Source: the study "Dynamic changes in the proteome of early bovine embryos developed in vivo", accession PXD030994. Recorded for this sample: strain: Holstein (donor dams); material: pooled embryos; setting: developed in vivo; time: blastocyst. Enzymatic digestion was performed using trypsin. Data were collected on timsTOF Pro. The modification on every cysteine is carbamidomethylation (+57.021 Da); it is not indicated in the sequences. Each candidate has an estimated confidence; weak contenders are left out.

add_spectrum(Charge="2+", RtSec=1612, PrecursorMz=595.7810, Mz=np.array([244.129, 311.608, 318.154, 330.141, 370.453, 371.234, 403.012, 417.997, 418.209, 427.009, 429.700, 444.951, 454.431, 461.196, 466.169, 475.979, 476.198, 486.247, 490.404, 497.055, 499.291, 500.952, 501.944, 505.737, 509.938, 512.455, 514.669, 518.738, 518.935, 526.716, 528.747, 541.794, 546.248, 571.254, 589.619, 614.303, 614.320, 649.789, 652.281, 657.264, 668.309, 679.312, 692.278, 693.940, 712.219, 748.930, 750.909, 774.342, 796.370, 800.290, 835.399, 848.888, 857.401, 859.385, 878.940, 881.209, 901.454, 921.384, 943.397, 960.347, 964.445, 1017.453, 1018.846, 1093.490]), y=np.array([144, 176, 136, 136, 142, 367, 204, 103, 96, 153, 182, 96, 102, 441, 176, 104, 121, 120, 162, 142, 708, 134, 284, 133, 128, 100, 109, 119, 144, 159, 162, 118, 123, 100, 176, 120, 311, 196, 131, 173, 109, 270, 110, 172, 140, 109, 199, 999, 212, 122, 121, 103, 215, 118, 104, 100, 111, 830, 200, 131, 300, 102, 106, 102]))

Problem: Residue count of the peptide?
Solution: It contains 11 residues.

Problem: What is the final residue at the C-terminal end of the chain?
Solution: Arginine (R).

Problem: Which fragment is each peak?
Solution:
  371.23 y3
  461.20 y8 2+
  499.29 y5
  546.25 y10 2+
  614.32 y6
  692.28 b6
  774.34 y7
  921.38 y8
  1017.45 y9-NH3

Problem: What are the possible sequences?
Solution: VGLM[Oxidation]CDGAPVR
Posterior probability: 99%

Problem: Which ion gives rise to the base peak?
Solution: m/z 774.342 is labelled y7, which refers to the last 7 residues (CDGAPVR), charge 1+.